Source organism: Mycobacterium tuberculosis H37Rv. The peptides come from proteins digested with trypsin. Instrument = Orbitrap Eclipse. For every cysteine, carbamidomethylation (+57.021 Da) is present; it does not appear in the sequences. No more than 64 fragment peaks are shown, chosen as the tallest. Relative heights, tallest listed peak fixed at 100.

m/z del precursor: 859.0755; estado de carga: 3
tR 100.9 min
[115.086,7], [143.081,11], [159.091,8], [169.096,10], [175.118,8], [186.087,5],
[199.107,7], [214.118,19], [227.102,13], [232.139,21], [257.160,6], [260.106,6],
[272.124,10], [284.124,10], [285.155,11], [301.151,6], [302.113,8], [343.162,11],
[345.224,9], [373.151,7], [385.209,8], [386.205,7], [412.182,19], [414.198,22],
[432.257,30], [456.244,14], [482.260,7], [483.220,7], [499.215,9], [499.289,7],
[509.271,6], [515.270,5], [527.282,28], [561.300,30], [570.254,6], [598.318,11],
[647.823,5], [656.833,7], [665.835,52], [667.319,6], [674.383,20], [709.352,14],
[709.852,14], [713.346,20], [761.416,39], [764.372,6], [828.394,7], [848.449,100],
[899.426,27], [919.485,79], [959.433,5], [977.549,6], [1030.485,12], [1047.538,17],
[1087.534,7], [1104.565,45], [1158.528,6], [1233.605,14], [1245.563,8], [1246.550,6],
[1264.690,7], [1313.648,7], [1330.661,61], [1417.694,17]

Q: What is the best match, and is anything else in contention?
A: AAAAELADWMQSPEGQASSLESIGR (0.99)

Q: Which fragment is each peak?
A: 848.449: y8, 919.485: y9, 1330.661: y13, 665.835: y13++, 1104.565: y11, 761.416: y7, 561.300: y5, 432.257: y4, 527.282: b6, 899.426: b9, 414.198: b5, 232.139: y2, 713.346: b8, 674.383: y6, 412.182: int. PEGQ, 214.118: b3, 1047.538: y10, 1417.694: y14, 1233.605: y12, 709.852: y14++ 13C, 709.352: y14++, 227.102: int. PE, 285.155: b4, 343.162: int. AAAE, 598.318: b7, 143.081: b2, 284.124: int. PEG, 272.124: int. AAE, 345.224: y3, 302.113: int. DW, 159.091: immonium W, 175.118: y1, 1245.563: b12, 385.209: int. AAEL, 199.107: int. PE-CO, 483.220: int. PEGQA, 373.151: int. ADW, 499.289: a6, 1087.534: y11-NH3, 386.205: a5, 656.833: y13-H2O++, 115.086: a2, 260.106: int. MQ, 570.254: int. PEGQAS, 257.160: a4, 509.271: b6-H2O, 764.372: y15-H2O++, 1158.528: b11, 515.270: y10-H2O++, 186.087: int. GQ

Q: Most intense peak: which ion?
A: The peak at m/z 848.449 is the ion y8, which here means the last 8 residues (SSLESIGR), charge 1+.